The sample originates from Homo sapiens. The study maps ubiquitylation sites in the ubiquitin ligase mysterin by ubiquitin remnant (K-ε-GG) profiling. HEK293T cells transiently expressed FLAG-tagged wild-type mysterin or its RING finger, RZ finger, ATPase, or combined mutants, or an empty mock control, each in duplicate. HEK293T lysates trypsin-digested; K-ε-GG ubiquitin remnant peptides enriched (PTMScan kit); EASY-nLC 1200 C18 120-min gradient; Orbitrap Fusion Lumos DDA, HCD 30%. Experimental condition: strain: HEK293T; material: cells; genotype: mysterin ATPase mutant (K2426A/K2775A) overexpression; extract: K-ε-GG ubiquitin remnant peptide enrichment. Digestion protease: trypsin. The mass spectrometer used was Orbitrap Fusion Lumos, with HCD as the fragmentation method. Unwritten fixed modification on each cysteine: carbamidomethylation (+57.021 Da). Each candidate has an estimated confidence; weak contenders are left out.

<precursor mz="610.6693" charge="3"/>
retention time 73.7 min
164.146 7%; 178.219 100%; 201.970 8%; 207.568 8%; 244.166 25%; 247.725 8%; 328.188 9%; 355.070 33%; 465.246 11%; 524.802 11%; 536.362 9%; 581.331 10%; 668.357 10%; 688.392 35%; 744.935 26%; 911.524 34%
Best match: [-17.0265]-QMVIDVLHPGK[+114.0429]ATVPK [85%]; alternatively another sequence or form [15%]
Elemental formula: C82H136N22O23S | Matched intensity: 47% | Bond coverage: 6 of 15 | Protein's organism: Homo sapiens | Stretches of unproven order: Q1-V3, D5-V6, P9-V14, P15-K16
Peak assignments: 688.392 -> y12++, 911.524 -> y8, 744.935 -> y13++, 244.166 -> y2, 465.246 -> internal DVLH, 524.802 -> y9++, 581.331 -> y10++, 328.188 -> internal VID